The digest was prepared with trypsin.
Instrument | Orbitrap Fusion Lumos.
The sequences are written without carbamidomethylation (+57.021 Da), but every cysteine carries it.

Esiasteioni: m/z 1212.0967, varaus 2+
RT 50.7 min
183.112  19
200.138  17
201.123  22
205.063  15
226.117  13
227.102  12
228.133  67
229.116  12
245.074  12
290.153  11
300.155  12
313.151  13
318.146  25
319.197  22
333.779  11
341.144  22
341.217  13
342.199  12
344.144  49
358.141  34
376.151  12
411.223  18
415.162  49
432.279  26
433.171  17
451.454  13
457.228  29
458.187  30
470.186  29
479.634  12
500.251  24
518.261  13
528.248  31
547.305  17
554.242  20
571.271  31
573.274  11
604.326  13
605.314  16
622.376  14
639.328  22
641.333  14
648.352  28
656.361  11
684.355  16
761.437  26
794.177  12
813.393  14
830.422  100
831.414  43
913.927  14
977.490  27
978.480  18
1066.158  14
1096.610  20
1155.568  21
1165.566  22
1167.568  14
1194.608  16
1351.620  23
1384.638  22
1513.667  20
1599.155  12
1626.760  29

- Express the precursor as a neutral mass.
  2422.179 Da = 2 × (m/z − 1.00728).

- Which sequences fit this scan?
  LNIDDLILENDCSFLTDITAK (confident, 99%)

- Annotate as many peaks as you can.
  200.138 (a2), 201.123 (y2-NH3), 228.133 (b2), 319.197 (y3), 341.217 (b3), 342.199 (DLI internal), 344.144 (IDD internal), 432.279 (y4), 457.228 (IDDL internal), 458.187 (NIDD internal), 547.305 (y5), 554.242 (b5-NH3), 571.271 (b5), 648.352 (y6), 656.361 (a6), 684.355 (b6), 761.437 (y7), 1155.568 (y10), 1384.638 (y12), 1513.667 (y13), 1626.760 (y14)

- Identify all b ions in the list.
  b2, b3, b5 and b6.

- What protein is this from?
  C-terminal processing peptidase (Fjoh_2561, A5FGS8), residues 81 to 101.

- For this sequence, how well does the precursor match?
  Expected m/z 1212.1042; deviation -6.2 ppm.